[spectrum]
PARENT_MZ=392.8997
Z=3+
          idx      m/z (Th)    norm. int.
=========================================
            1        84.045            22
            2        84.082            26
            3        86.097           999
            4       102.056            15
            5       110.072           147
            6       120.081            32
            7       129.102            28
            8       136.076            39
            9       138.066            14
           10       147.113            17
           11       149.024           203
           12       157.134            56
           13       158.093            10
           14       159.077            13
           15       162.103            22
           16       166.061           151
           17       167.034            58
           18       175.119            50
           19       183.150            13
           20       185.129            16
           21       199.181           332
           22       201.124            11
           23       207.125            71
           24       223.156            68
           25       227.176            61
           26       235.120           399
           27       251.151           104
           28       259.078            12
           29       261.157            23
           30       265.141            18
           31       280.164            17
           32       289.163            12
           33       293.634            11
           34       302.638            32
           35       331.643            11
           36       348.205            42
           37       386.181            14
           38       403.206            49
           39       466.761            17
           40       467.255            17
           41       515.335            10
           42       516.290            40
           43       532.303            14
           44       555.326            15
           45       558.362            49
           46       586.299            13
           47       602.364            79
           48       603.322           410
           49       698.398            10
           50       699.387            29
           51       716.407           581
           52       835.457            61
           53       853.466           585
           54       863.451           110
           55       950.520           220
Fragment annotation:
175.119 y1
289.163 y2
403.206 y3
516.290 y4
603.322 y5
716.407 y6
853.466 y7
950.520 y8
532.303 y9(2+)
227.176 b2
158.093 y1-NH3
386.181 y3-NH3
586.299 y5-NH3
698.398 y6-H2O
835.457 y7-H2O
466.761 y8-H2O(2+)
199.181 a2
201.124 LS internal
207.125 PH-CO internal
223.156 HL-CO internal
235.120 PH internal
251.151 HL internal
348.205 LPH internal
86.097 immonium L/I
110.072 immonium H
Call: ILPHLSLNNR [99%]
Modified residues: none
Precursor error: -0.2 ppm
Intensity explained: 79%
Bond coverage: 9 of 9
Protein: Glycosyltransferase (HWQ14_12990, A0A7H8UGD7)
Location: 244-253
Observed mass: 1175.677 Da
Order not fixed by the main ion series: none

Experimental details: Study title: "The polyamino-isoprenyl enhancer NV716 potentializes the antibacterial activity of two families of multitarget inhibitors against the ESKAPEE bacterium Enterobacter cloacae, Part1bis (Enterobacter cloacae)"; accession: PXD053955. The sample analysed here came from Enterobacter cloacae. Sample details: strain: ATCC 23355; material: cell lysate; extract: streptavidin enrichment of click-labelled proteins. The protease here was trypsin. Note that the instrument was Q Exactive Plus. Note that fragments of known charge are reported as if singly charged.